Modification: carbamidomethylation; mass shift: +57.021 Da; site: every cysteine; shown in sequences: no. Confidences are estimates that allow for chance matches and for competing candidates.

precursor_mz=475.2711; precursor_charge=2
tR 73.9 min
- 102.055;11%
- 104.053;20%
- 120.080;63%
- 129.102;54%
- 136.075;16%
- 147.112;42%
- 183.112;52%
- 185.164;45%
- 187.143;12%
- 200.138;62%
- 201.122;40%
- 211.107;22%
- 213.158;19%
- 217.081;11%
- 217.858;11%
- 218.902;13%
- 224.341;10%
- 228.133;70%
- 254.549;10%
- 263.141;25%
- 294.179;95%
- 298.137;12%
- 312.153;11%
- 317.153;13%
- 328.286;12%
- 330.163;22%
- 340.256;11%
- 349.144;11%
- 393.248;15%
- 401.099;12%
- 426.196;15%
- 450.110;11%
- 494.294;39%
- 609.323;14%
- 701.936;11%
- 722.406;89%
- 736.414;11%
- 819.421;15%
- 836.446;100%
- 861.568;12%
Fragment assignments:
120.080  immonium F
129.102  y1-H2O
147.112  y1
183.112  int. TV-H2O
200.138  a2
201.122  int. TV
211.107  b2-NH3
217.081  int. DT
228.133  b2
294.179  y2
312.153  int. LDT-H2O
330.163  int. LDT
393.248  y3
494.294  y4
609.323  y5
722.406  y6
819.421  y7-NH3
836.446  y7
Candidate peptides:
1. INLDTVFK, very strong, 99%
Formula: C44H72N10O13; Mass error: -0.4 ppm; Intensity explained: 72%; Bonds covered: 7 of 7; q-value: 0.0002; From protein: BMA-STL-1 (bma-stl-1, A0A0J9Y712); Position in protein: 154-161; Species: Brugia malayi; Measured neutral mass: 948.528 Da

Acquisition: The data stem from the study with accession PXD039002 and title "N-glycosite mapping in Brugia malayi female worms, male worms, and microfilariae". The sample is from Brugia malayi. Sample details: material: whole worms; time: adult female; treatment: PNGase F deglycosylation in 18O water; extract: total tryptic peptides (no enrichment). Protease for the digest: trypsin. Acquired on Q Exactive with HCD.